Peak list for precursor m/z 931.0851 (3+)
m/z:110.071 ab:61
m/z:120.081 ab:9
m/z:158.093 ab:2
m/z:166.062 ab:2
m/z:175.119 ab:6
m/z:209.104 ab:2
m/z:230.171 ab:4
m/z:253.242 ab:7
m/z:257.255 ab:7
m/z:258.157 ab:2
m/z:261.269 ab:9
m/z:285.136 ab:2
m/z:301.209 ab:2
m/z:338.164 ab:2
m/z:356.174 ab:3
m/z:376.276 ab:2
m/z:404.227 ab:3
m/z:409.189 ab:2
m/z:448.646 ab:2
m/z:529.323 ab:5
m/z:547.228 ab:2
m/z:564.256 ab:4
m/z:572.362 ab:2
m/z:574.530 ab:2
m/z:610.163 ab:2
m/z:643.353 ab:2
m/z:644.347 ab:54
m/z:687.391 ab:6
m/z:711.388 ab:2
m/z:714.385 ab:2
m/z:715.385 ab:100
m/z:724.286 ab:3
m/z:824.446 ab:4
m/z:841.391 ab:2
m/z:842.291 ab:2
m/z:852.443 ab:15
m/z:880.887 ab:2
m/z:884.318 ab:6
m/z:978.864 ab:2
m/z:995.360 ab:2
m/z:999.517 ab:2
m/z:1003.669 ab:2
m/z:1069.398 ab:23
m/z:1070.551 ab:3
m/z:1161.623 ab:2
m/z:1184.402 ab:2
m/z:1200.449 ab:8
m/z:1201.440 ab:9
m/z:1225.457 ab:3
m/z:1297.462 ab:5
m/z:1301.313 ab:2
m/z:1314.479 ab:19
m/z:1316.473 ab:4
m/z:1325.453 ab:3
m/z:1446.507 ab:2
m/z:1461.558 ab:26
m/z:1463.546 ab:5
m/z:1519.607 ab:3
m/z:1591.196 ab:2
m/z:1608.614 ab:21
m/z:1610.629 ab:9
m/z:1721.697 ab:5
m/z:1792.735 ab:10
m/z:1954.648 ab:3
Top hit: (tmt)-AVEDAHFALFFNMGQC(cam)C(cam)C(cam)AGTR (99%)
Elemental formula: C116[13C]4H180N33[15N]O35S4 | Backbone bonds with an ion: 17 of 21 | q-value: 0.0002 | From protein: aldehyde dehydrogenase (NAD(+)) (MGAL_10B044664, A0A8B6CHV9) | Protein's organism: Mytilus galloprovincialis | Neutral mass: 2790.233 Da
What each peak is:
- immonium H, 110.07
- immonium F, 120.08
- y1-NH3, 158.09
- y1, 175.12
- internal AH, 209.10
- intact tag, 230.17
- y2-H2O, 258.16
- internal HF, 285.14
- b1, 301.21
- internal AHF, 356.17
- y4, 404.23
- internal FFN, 409.19
- b3, 529.32
- y5-NH3, 547.23
- y5, 564.26
- b4, 644.35
- a5, 687.39
- b5, 715.39
- y6, 724.29
- a6, 824.45
- b6, 852.44
- y7, 884.32
- y8-NH3, 995.36
- b7, 999.52
- y9, 1069.40
- b8, 1070.55
- y10, 1200.45
- y11-NH3, 1297.46
- y11, 1314.48
- y12, 1461.56
- y13, 1608.61
- y14, 1721.70
- y15, 1792.74

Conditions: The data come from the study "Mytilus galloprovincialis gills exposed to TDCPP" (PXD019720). Taxon: Mytilus galloprovincialis. Recorded for this sample: run type: fraction series; material: gills; mixed conditions: control, solvent control (acetone) and TDCPP 10 µg/L at 7 and 28 days; extract: high pH reversed-phase peptide fraction; fraction: fraction 7. The sample was digested using trypsin. The measurements were made on LTQ Orbitrap Elite.